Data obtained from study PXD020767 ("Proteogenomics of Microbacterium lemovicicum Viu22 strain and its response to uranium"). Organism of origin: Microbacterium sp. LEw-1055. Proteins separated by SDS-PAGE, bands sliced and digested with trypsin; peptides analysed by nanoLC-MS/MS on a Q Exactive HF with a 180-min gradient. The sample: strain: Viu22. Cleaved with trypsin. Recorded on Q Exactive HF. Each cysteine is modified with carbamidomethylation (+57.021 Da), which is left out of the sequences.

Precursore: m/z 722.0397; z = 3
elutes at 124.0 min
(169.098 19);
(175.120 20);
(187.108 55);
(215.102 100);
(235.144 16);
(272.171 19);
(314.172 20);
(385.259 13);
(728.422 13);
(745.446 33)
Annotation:
y1 +R: 175.12
y2 +P: 272.17
y3 +L: 385.26
y6 +FGR: 745.45
b2 +VD: 215.10
b3 +V: 314.17
y6-NH3: 728.42
a2: 187.11
Call: VDVYGSLAELEQDFGRLPR
How sure: fairly high
PTMs: none; Chemical formula: C96H150N26O31; Precursor error: +0.6 ppm; Neutral mass: 2163.097 Da; Residues whose order the peaks leave open: V1-D2, Y4-D13, F14-R16